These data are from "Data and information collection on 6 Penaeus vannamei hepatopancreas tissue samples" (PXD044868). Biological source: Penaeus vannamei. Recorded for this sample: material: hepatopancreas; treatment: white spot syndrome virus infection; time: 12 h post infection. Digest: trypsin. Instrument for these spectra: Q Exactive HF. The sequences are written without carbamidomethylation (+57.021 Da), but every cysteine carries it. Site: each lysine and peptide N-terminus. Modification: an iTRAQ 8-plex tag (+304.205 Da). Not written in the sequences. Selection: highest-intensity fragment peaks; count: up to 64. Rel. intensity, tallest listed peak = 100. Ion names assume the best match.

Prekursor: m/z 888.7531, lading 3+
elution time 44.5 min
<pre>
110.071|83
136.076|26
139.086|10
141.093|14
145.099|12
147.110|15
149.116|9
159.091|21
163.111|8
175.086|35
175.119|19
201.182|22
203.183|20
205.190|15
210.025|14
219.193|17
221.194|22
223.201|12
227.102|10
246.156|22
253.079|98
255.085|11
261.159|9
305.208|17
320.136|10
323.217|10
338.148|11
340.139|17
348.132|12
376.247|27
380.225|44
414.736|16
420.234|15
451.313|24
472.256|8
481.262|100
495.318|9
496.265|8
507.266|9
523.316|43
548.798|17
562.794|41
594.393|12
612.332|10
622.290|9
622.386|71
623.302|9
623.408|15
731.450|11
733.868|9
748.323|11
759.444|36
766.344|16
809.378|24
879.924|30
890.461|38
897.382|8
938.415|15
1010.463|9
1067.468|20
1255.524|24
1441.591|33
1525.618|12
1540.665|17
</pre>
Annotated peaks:
y1 +R: 175.119
y2 +A: 246.156
y7: 809.378
y8 +E: 938.415
y9 +E: 1067.468
y11 +GM: 1255.524
y13 +GE: 1441.591
y14 +V: 1540.665
b1 +A: 376.247
b2 +F: 523.316
b3 +V: 622.386
b4 +H: 759.444
b4^2: 380.225
b5^2 +W[Oxidation]: 481.262
b6^2 +Y: 562.794
b7^2 +V: 612.332
b10^2 +GEG: 733.868
b5-H2O^2: 472.256
a2: 495.318
a3: 594.393
a4: 731.450
internal HW[Oxidation]: 340.139
immonium H: 110.071
immonium Y: 136.076
immonium W: 159.091
Peptide candidates: {"AFVHW[Oxidation]YVGEGMEEGEFTEAR": "90%"}
PTMs: oxidation on W5
Molecular formula: C113[13C]7H170N29[15N]O37S
Calculated mass: 2663.2269 Da
Precursor error: +4.0 ppm
Bonds covered: 14 of 19
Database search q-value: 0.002